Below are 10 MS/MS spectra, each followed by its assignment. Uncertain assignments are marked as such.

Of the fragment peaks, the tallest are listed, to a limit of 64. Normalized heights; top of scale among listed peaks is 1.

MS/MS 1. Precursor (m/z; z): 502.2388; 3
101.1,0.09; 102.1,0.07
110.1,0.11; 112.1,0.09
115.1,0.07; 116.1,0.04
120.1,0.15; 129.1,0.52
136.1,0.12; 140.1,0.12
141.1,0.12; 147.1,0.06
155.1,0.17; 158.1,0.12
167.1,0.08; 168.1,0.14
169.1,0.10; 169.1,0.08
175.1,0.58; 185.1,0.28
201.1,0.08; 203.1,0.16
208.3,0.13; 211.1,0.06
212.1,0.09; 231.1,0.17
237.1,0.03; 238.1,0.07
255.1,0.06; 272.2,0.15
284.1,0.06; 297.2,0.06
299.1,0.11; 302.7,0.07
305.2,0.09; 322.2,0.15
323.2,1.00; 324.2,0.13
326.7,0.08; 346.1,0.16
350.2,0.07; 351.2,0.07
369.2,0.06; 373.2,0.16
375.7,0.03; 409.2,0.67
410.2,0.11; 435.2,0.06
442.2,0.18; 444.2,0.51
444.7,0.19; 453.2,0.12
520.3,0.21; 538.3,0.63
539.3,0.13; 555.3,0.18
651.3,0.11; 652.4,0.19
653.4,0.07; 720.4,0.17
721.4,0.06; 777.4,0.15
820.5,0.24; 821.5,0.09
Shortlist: unknown

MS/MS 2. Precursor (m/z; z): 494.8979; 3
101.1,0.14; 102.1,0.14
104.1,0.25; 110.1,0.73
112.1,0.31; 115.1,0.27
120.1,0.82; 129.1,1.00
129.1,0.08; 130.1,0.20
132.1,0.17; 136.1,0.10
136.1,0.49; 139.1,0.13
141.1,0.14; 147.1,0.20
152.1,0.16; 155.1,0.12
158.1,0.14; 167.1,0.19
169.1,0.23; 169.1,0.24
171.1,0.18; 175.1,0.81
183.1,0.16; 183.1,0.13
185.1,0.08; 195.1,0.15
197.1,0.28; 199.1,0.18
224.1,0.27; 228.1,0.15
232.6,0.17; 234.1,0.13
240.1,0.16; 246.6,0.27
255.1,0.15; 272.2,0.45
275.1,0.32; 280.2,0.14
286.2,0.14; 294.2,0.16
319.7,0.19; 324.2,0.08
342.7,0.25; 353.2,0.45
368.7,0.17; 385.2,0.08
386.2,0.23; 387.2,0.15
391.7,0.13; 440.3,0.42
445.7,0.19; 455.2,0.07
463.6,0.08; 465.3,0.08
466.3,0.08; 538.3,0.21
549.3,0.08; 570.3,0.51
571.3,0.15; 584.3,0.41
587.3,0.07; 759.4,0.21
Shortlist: not identified

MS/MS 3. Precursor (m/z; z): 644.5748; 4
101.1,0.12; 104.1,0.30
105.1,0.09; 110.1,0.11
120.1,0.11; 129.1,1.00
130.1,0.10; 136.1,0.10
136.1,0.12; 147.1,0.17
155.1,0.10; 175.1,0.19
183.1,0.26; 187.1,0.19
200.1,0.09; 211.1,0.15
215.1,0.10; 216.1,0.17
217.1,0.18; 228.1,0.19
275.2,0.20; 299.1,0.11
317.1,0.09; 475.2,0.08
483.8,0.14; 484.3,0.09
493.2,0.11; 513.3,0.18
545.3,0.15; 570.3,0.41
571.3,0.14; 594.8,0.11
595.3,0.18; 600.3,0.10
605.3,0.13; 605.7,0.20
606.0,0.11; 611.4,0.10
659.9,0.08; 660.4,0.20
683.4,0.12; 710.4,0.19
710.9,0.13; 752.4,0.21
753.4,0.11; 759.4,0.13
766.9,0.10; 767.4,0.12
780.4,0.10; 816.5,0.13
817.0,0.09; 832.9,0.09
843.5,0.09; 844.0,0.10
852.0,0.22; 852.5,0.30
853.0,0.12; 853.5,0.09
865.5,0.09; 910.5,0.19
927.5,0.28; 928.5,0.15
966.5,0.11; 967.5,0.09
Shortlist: {"QALAVYLPKGDVM[+15.9949]RQNM[+15.9949]ET[+79.9663]VAK as its M+1 isotope": 0.50, "Q[+0.9840]ALAVYLPKGDVM[+15.9949]RQNM[+15.9949]ET[+79.9663]VAK": 0.35}
The extra dalton could be deamidation or an isotope peak.
Peak identities, assuming the first:
129.1  y1-H2O
183.1  b2-NH3
147.1  y1
759.4  b7
136.1  immonium Y
767.4  y12 2+
844.0  b15 2+
200.1  b2
317.1  y3

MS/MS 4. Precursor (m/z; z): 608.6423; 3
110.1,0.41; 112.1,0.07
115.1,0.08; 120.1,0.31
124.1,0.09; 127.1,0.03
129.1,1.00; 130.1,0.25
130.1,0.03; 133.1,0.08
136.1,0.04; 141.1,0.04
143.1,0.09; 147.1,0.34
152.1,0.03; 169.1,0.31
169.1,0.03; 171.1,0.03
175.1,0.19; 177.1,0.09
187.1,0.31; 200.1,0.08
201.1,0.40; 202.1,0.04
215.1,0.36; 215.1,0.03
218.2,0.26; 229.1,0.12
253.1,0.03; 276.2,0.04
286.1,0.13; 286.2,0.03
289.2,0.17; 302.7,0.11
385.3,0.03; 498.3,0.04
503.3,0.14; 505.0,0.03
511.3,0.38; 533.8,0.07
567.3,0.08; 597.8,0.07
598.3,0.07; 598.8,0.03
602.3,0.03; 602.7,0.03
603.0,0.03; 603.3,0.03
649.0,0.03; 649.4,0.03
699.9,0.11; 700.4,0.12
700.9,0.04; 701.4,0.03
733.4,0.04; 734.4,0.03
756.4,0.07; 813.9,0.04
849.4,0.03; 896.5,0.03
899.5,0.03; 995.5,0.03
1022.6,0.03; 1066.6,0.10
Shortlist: no reliable match

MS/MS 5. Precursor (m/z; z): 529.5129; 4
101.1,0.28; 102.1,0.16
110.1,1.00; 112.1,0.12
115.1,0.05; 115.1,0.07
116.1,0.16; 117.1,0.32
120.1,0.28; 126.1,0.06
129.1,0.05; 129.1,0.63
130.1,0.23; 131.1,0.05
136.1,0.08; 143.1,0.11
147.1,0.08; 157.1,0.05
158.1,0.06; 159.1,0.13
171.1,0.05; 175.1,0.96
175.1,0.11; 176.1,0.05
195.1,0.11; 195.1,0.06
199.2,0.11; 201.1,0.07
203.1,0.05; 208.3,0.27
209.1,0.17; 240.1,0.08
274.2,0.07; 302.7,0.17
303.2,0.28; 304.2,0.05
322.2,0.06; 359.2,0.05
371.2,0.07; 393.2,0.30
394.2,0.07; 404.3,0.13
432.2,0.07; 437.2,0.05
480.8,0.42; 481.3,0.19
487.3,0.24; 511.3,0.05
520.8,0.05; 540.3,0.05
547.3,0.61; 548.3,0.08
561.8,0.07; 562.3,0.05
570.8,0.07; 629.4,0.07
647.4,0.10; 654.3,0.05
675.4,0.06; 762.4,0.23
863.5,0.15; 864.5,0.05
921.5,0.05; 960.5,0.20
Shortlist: {"AAC[+57.0215]ALC[+57.0215]S[+79.9663]LLVLRNSLAM[+15.9949]R": 0.90, "AAC[+57.0215]ALC[+57.0215]SLLVLRNS[+79.9663]LAM[+15.9949]R": 0.10}
Localization is not certain.
Intensity explained: 25%
Peak identities, assuming the first:
175.1  y1
393.2  y3
303.2  b3
487.3  b5
863.5  y7
143.1  b2
647.4  b6
432.2  y7 2+
394.2  y3 iso1
115.1  a2
158.1  y1-NH3
322.2  y2
520.8  b9 2+
864.5  y7 iso1
157.1  y1-H2O

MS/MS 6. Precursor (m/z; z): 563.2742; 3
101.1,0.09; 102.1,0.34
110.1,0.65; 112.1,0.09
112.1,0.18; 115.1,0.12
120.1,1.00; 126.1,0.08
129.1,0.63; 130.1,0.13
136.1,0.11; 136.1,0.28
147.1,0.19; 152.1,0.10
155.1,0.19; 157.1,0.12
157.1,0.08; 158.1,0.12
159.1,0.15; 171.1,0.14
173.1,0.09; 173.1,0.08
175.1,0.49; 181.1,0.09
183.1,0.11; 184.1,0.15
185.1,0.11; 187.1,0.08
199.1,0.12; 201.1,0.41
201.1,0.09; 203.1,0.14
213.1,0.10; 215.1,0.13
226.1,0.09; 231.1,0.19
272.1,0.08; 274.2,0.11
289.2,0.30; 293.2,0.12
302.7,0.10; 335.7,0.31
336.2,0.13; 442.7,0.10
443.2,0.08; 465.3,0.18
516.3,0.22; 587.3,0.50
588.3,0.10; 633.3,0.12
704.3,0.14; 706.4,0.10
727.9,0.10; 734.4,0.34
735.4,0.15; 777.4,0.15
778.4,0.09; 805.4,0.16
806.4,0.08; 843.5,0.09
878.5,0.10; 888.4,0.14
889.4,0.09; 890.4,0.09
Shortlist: no reliable match

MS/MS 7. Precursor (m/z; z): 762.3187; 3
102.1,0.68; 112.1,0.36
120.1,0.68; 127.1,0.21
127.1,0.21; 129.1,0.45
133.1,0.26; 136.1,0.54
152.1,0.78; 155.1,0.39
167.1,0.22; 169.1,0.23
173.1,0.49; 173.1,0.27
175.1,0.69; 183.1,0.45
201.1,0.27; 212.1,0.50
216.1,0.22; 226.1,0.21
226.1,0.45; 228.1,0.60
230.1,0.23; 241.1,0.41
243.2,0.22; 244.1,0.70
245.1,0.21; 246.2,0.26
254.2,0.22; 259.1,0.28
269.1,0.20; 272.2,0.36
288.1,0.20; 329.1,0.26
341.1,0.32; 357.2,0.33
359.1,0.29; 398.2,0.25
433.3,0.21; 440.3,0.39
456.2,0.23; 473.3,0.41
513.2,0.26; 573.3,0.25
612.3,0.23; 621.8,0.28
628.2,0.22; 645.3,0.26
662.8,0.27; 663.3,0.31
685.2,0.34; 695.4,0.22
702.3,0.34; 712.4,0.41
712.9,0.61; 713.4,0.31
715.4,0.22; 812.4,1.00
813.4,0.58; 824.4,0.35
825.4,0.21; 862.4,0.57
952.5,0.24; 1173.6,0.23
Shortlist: {"KDDNKYVS[+79.9663]GAS[+79.9663]M[+15.9949]PAKNDLR": 0.85}
Intensity explained: 24%
Peak identities:
244.1  b2
175.1  y1
136.1  immonium Y
226.1  b2-H2O
473.3  b4
341.1  b3-H2O
663.3  b11 2+
359.1  b3
259.1  y4 2+
662.8  y12-H3PO4 2+
645.3  y5
573.3  a5
456.2  b4-NH3
216.1  a2
288.1  y2

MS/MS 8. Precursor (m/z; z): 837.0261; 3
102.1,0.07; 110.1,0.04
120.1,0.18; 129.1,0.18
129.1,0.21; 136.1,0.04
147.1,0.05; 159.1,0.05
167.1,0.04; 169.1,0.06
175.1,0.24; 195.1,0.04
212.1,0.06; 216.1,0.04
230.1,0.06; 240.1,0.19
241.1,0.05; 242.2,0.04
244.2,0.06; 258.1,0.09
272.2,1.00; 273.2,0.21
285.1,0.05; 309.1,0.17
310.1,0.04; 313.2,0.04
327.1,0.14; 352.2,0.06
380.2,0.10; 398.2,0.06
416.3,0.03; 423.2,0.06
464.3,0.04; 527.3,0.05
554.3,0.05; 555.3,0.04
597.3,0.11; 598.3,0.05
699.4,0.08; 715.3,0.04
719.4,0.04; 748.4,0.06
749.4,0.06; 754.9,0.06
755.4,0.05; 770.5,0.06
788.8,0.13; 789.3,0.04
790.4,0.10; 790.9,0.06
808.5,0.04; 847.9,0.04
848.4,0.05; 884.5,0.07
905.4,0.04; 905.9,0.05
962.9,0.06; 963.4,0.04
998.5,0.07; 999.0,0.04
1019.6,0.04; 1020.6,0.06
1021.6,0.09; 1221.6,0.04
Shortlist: {"YRS[+79.9663]VYPGRAAIHSDC[+57.0215]VS[+79.9663]SAPR": 0.20, "YRS[+79.9663]VYPGRAAIHSDC[+57.0215]VSS[+79.9663]APR": 0.15, "YRSVY[+79.9663]PGRAAIHSDC[+57.0215]VS[+79.9663]SAPR": 0.10, "YRSVY[+79.9663]PGRAAIHSDC[+57.0215]VSS[+79.9663]APR": 0.10}
Localization is not certain.
Peak identities, assuming the first:
272.2  y2
175.1  y1
597.3  y5
380.2  y7-H3PO4 2+
754.9  y14-H3PO4 2+
748.4  b6-H3PO4
195.1  b3-H3PO4 2+
110.1  immonium H

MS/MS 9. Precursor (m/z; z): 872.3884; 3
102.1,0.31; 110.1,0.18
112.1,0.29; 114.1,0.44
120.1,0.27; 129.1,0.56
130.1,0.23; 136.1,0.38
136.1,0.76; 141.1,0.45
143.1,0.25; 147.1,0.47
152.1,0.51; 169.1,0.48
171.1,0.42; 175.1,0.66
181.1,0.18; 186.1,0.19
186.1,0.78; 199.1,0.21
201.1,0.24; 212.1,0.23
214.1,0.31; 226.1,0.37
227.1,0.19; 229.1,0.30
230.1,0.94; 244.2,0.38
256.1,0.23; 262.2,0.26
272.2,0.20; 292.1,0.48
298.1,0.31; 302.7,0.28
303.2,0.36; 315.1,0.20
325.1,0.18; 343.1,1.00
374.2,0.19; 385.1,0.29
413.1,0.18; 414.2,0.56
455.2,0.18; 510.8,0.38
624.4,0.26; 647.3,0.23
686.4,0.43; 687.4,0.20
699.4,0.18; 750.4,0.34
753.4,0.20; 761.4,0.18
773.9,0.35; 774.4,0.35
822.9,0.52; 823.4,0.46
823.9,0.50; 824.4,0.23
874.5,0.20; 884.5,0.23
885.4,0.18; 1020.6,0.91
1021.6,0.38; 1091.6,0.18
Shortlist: no confident match

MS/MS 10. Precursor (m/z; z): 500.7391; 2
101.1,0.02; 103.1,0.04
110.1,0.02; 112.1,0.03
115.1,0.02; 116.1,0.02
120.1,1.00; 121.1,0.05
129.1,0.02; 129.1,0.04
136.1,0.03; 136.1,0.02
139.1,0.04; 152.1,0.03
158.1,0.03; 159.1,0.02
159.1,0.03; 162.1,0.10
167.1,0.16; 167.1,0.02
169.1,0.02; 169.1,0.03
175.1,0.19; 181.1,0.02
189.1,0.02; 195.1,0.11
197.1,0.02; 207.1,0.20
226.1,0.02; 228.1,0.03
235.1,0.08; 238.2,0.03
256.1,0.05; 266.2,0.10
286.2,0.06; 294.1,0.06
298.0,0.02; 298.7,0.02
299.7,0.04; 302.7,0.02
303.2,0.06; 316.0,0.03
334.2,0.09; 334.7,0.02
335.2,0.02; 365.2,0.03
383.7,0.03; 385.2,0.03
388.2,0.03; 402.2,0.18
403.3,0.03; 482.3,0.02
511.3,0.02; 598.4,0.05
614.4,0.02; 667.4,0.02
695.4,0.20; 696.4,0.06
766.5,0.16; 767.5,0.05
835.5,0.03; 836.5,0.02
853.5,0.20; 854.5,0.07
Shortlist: {"M[+15.9949]SS[+79.9663]PAKKR": 0.85}
Intensity explained: 53%
Peak identities:
120.1  a1
207.1  a2
853.5  y7
175.1  y1
402.2  b3
766.5  y6
235.1  b2
854.5  y7 iso1
303.2  y2
767.5  y6 iso1
158.1  y1-NH3
835.5  y7-H2O
383.7  y6 2+
403.3  b3 iso1

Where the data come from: The sample was taken from Neurospora crassa. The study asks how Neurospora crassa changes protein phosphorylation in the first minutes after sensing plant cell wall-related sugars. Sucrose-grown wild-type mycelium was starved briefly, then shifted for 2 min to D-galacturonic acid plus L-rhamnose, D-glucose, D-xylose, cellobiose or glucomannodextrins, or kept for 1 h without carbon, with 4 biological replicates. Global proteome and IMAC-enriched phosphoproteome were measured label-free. Acquisition instrument: Q Exactive. Low-resolution MS/MS; allow 0.5 m/z on fragment masses.